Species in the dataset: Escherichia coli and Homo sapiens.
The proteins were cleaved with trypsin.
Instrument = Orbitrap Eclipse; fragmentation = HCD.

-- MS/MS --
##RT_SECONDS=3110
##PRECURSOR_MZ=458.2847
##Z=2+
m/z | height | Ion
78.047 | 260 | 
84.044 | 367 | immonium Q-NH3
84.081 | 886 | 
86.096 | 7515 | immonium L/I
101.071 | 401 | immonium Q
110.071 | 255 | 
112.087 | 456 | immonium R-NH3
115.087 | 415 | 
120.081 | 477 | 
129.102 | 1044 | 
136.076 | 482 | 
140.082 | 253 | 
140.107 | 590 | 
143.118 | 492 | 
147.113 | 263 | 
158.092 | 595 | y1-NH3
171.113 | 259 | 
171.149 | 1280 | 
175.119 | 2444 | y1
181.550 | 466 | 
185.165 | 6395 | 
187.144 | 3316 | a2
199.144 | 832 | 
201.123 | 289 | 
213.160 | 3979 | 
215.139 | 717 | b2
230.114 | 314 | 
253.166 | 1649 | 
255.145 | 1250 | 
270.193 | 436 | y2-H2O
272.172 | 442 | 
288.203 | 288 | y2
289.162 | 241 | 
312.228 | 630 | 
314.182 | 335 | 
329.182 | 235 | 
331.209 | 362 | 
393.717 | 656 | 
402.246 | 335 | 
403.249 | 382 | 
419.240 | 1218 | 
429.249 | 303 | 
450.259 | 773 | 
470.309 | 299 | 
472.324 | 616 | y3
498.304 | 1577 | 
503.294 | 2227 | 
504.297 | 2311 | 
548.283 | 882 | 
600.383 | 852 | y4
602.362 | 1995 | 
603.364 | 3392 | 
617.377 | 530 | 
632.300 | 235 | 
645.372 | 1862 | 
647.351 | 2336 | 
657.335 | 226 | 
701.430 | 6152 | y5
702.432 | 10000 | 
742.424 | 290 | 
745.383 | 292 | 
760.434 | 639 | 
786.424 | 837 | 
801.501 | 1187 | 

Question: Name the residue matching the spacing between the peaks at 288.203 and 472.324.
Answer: The gap amounts to 184.121; the matching residue is lysine (K) with propionylation at residue mass 184.121.

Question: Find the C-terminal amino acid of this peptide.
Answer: Arginine, written R.

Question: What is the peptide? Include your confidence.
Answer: TLTQK(prop)LR
P(correct): 90%

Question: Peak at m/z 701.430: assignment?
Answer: At m/z 701.430 the ion is y5, which denotes the last 5 residues (TQKLR), charge 1+.

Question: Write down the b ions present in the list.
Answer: b2.